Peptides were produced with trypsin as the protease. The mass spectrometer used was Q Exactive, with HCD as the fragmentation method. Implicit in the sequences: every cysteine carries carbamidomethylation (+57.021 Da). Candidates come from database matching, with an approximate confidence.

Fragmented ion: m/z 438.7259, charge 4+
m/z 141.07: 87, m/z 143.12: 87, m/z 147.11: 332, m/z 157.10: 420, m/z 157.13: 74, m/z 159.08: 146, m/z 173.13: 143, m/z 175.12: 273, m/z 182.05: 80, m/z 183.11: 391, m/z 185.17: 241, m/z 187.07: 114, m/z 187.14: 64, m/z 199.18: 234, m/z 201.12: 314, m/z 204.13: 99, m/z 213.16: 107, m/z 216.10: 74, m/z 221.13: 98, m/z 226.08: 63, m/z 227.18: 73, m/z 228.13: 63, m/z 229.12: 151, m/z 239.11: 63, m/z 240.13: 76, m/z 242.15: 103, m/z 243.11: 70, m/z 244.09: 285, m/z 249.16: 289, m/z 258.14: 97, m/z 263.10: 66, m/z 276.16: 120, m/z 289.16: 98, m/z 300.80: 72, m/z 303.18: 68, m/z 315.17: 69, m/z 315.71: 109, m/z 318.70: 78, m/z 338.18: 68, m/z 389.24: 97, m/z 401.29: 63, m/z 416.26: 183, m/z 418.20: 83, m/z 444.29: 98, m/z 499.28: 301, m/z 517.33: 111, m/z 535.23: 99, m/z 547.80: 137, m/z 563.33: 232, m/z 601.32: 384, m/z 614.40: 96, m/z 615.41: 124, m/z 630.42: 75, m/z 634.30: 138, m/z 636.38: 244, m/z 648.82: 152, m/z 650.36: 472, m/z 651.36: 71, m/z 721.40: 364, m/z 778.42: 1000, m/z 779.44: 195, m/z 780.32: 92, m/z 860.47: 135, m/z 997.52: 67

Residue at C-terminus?
K, that is, lysine.

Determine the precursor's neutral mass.
It is 1750.874 Da, since (m/z − 1.00728) × 4 gives that value.

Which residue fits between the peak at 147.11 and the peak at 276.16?
The distance between the peaks is 129.05, which fits the residue mass of glutamate (E), 129.04.

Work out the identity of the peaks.
147.11 (y1 +K); 276.16 (y2 +E); 389.24 (y3 +L); 517.33 (y4 +K); 630.42 (y5 +I); 315.71 (y5++); 860.47 (y7 +DD); 997.52 (y8 +H); 547.80 (y9++ +P); 648.82 (y11++ +DS); 244.09 (b3 +GGE); 258.14 (y2-H2O); 226.08 (b3-H2O); 216.10 (a3)

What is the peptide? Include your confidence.
GGEVLDSPHDDIKLEK [99%]

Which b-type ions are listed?
b3.

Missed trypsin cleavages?
1 in total, after K13.